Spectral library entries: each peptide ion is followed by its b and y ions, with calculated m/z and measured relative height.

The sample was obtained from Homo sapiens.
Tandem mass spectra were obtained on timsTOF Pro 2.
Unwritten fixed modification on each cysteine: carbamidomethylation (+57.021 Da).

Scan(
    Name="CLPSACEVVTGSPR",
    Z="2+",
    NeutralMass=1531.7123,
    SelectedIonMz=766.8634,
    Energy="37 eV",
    ions=[(272.172, 44.8, "y2"), (274.122, 78.7, "b2"), (359.204, 34.6, "y3"), (371.175, 30.2, "b3"), (416.225, 39.7, "y4"), (517.273, 100.0, "y5"), (529.244, 7.4, "b5"), (616.341, 79.4, "y6"), (715.410, 36.8, "y7"), (818.317, 9.6, "b7"), (844.452, 14.7, "y8"), (917.386, 17.7, "b8"), (1004.483, 72.1, "y9"), (1075.520, 17.7, "y10"), (1117.502, 8.1, "b10"), (1162.552, 33.1, "y11"), (1174.523, 36.8, "b11"), (1259.605, 74.3, "y12"), (1261.555, 19.8, "b12")]
)

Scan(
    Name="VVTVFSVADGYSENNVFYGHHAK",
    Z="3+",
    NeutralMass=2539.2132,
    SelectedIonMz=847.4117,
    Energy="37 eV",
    ions=[(199.144, 48.1, "b2"), (300.192, 70.3, "b3"), (355.209, 34.8, "y3"), (399.260, 31.0, "b4"), (430.214, 16.5, "y7^2"), (492.268, 7.0, "y4"), (546.329, 43.0, "b5"), (549.289, 25.3, "y5"), (593.791, 13.9, "y10^2"), (633.361, 29.7, "b6"), (658.313, 26.6, "y11^2"), (701.829, 8.9, "y12^2"), (712.353, 46.2, "y6"), (783.360, 27.9, "y13^2"), (811.871, 74.1, "y14^2"), (859.421, 79.1, "y7"), (869.384, 39.2, "y15^2"), (904.903, 90.5, "y16^2"), (918.493, 29.7, "b9"), (954.437, 67.7, "y17^2"), (958.489, 56.3, "y8"), (975.515, 7.6, "b10"), (997.953, 51.9, "y18^2"), (1071.487, 100.0, "y19^2"), (1072.532, 39.9, "y9"), (1121.022, 40.5, "y20^2"), (1171.545, 24.7, "y21^2"), (1186.575, 43.0, "y10"), (1221.080, 8.2, "y22^2"), (1315.618, 22.8, "y11"), (1402.650, 13.3, "y12"), (1565.713, 7.0, "y13"), (1622.735, 17.1, "y14")]
)

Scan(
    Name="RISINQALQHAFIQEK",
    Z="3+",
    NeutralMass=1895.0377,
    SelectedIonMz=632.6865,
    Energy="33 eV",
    ions=[(404.214, 91.5, "y3"), (436.735, 100.0, "y7^2"), (470.309, 36.2, "b4"), (557.306, 63.8, "y9^2"), (581.328, 42.6, "b10^2"), (584.351, 26.6, "b5"), (616.847, 40.4, "b11^2"), (690.381, 57.5, "b12^2"), (712.410, 68.1, "b6"), (735.404, 75.5, "y6"), (783.447, 10.6, "b7"), (872.462, 22.3, "y7"), (896.531, 39.4, "b8"), (1000.521, 38.3, "y8"), (1024.590, 50.0, "b9"), (1161.649, 11.7, "b10")]
)